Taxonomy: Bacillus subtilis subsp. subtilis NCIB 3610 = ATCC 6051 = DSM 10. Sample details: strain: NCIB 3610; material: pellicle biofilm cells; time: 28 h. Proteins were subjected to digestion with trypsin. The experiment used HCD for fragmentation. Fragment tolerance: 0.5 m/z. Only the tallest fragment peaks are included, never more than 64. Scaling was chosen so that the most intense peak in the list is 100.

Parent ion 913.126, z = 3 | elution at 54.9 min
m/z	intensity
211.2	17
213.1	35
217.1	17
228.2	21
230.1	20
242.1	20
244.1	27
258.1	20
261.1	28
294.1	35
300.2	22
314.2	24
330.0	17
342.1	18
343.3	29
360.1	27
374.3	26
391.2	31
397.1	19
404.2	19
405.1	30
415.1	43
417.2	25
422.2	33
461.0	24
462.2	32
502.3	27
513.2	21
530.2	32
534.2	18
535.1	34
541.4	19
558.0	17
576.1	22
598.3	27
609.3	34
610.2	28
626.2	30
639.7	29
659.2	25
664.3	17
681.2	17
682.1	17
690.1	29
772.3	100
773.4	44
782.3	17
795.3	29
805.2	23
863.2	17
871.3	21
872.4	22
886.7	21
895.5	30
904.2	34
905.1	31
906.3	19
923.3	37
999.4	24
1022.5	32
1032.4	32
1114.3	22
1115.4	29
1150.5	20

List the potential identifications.
DPFGIKPLYYTTINDQVYFASER
Estimated probability: 99%

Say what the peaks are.
391.2 y3, 462.2 y4, 609.3 y5, 871.3 y7, 999.4 y8, 213.1 b2, 360.1 b3, 417.2 b4, 530.2 b5, 342.1 b3-H2O, 772.3 y6 or y13++

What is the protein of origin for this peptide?
Asparagine synthetase [glutamine-hydrolyzing] 1 (asnB, P54420), residues 142 to 164.

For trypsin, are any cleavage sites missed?
The peptide contains none.